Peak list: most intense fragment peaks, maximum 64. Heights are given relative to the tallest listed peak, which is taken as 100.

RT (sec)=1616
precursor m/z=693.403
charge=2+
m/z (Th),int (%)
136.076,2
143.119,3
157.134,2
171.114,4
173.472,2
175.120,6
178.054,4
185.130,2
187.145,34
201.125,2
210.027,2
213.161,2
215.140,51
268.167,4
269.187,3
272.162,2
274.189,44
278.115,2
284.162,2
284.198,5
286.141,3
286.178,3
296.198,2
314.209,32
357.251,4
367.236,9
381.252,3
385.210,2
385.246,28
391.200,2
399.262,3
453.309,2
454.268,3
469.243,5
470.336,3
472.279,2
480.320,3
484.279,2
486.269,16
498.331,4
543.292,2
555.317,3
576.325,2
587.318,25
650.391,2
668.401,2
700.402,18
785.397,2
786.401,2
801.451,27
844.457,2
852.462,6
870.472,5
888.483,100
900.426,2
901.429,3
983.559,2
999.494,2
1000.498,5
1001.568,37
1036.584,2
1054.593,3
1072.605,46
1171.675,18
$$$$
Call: TLVAISTLTPDVR, almost certain
Mods: none; Theoretical neutral mass: 1384.7926 Da; Share of listed intensity explained: 87%; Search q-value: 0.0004; Protein's organism: Kuenenia stuttgartiensis; Order not shown by the fragments: T1-L2, P10-D11
Peak labels: {"int VA-CO": 143.12, "int AI-CO": 157.13, "int VA": 171.11, "y1": 175.12, "int AI": 185.13, "a2": 187.15, "int IS": 201.13, "int LV": 213.16, "b2": 215.14, "int AIS": 272.16, "y2": 274.19, "int LVA": 284.20, "b3-H2O": 296.20, "b3": 314.21, "a4": 357.25, "b4-H2O": 367.24, "b4": 385.25, "y4-NH3": 469.24, "a5": 470.34, "b5-H2O": 480.32, "y4": 486.27, "b5": 498.33, "y5": 587.32, "b7-H2O": 668.40, "y6": 700.40, "y7": 801.45, "y8-H2O": 870.47, "y8": 888.48, "y9-H2O": 983.56, "y9": 1001.57, "y10-H2O": 1054.59, "y10": 1072.61, "y11": 1171.68}

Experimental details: Sample from Candidatus Kuenenia stuttgartensis. Sample conditions: run type: fraction series; strain: CSTR1; material: cell extract; extract: size exclusion fraction F4 (0.5 mL); fraction: F4. The proteins had been digested by trypsin. Instrument used: Orbitrap Fusion. Fragmentation used: HCD.